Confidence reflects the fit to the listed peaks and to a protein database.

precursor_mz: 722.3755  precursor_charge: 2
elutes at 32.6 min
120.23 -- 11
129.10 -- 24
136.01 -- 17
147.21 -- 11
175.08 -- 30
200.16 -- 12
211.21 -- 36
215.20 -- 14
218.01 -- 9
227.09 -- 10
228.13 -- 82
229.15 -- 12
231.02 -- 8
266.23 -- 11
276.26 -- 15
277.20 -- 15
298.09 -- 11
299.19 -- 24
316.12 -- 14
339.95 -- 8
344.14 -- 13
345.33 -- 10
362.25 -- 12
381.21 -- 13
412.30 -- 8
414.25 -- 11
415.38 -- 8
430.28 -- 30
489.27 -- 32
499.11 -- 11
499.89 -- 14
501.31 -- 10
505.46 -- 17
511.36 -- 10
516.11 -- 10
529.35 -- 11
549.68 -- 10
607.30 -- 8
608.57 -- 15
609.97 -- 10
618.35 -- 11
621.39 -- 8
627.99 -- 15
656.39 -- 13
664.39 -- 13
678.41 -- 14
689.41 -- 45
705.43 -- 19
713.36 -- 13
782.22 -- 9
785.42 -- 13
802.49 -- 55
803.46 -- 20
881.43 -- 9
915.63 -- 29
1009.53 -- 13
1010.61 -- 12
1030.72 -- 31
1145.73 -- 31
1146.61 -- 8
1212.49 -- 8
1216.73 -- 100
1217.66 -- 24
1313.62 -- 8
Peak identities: {"y1 +R": 175.08, "y4 +GKE": 489.27, "y5 +E": 618.35, "y6 +A": 689.41, "y7 +I": 802.49, "y8 +I": 915.63, "y9 +D": 1030.72, "y9²⁺": 516.11, "y10 +D": 1145.73, "y11 +A": 1216.73, "b2 +VQ": 228.13, "b3 +A": 299.19, "b4 +D": 414.25, "b5 +D": 529.35, "y7-NH3": 785.42, "b2-NH3": 211.21, "b5-H2O": 511.36, "a2": 200.16, "a5": 501.31, "p-H2O²⁺": 713.36, "y7 M+1": 803.46, "y10 M+1": 1146.61, "y11 M+1": 1217.66}
Ranked matches:
1. VQADDIIAEGKER (99%)
Modified residues: none; Source protein: Queuine tRNA-ribosyltransferase (tgt, A0R5U3); Taxon: Mycolicibacterium smegmatis; Precursor neutral mass: 1442.736 Da

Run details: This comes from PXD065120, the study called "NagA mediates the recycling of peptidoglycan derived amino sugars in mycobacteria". The biological source of the sample is Mycolicibacterium smegmatis. Sample details: material: whole cells; medium: Middlebrook 7H9; time: mid-exponential phase (OD600 0.8); genotype: wild type. The sample was digested using trypsin. Instrument of acquisition: Orbitrap Fusion. Low-resolution MS/MS; allow 0.5 m/z on fragment masses.